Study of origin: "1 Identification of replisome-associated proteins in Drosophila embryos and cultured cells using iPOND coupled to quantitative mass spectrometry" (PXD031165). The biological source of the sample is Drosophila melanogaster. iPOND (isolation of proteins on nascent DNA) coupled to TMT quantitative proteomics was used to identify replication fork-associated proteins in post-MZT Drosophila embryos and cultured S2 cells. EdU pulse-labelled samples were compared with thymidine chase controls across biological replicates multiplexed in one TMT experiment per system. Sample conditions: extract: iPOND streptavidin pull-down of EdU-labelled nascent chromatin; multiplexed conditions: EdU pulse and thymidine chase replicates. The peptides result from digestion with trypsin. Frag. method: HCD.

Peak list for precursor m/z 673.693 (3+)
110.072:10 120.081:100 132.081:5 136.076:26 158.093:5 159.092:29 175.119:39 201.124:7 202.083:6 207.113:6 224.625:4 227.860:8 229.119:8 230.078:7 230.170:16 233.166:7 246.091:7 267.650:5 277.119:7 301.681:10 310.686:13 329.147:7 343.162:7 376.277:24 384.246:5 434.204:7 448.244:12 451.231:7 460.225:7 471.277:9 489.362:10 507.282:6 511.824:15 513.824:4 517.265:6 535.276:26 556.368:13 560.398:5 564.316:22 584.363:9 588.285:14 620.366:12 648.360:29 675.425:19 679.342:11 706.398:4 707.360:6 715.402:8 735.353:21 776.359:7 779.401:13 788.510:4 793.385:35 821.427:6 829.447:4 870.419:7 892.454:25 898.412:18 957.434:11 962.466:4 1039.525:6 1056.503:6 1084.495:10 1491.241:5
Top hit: (tmt)-DDQFYWFIDALK(tmt), almost certain, 99%
PTMs: a TMT 6/10/11-plex tag on the N-terminus and a TMT 6/10/11-plex tag on K12; Formula: C92[13C]8H141N17[15N]2O25; Intensity explained: 40%; Source protein: Bifunctional glutamate/proline--tRNA ligase (GluProRS, P28668); Residues: 409-420; Protein's organism: Drosophila melanogaster; Measured neutral mass: 2018.057 Da
Fragment assignments:
110.072 10 none
120.081 100 immonium F
132.081 5 none
136.076 26 immonium Y
158.093 5 none
159.092 29 immonium W
175.119 39 none
201.124 7 none
202.083 6 none
207.113 6 none
224.625 4 none
227.860 8 none
229.119 8 none
230.078 7 none
230.170 16 whole tag
233.166 7 none
246.091 7 none
267.650 5 none
277.119 7 none
301.681 10 none
310.686 13 none
329.147 7 none
343.162 7 none
376.277 24 y1
384.246 5 none
434.204 7 none
448.244 12 none
451.231 7 none
460.225 7 b2
471.277 9 none
489.362 10 y2
507.282 6 none
511.824 15 none
513.824 4 none
517.265 6 none
535.276 26 none
556.368 13 none
560.398 5 y3
564.316 22 none
584.363 9 none
588.285 14 b3
620.366 12 none
648.360 29 none
675.425 19 y4
679.342 11 none
706.398 4 none
707.360 6 a4
715.402 8 none
735.353 21 b4
776.359 7 none
779.401 13 none
788.510 4 y5
793.385 35 none
821.427 6 none
829.447 4 none
870.419 7 a5
892.454 25 none
898.412 18 b5
957.434 11 none
962.466 4 none
1039.525 6 none
1056.503 6 a6
1084.495 10 b6
1491.241 5 none